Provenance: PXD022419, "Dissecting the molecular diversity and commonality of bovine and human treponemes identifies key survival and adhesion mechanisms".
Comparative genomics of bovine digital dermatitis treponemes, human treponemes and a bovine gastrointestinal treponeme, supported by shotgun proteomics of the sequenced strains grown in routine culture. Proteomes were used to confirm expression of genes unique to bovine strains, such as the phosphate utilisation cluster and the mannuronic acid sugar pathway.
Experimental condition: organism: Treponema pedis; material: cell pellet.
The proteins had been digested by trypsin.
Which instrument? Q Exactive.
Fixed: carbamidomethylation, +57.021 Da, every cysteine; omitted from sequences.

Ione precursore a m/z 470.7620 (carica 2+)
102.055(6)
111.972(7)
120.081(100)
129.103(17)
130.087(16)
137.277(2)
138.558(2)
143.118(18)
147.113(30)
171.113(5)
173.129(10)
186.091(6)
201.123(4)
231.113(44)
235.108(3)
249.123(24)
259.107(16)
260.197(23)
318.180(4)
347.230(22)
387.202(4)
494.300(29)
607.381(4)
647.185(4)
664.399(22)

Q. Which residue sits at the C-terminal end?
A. Lysine [K].

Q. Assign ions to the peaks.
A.
y1	147.11
y2	260.20
y3	347.23
y4	494.30
y5	607.38
y6	664.40
y1-H2O	129.10
y1-NH3	130.09
b2-H2O	259.11
a1	102.06
a2	249.12
int(GL-CO)	143.12
int(GL)	171.11
int(SL-CO)	173.13
int(SL)	201.12
int(FS)	235.11
int(FGL)	318.18
imm F	120.08

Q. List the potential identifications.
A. EFGLFSLK
Estimated confidence: almost certain

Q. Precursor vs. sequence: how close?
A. Error +3.1 ppm vs. calculated m/z 470.7606.

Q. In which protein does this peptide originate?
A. Iron-sulfur cluster-binding protein (TPE_1115, S6A3J3, Treponema pedis), residues 29 to 36.

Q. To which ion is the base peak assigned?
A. The m/z 120.081 peak is imm F, meaning the immonium ion of phenylalanine.

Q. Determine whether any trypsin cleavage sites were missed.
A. None were missed.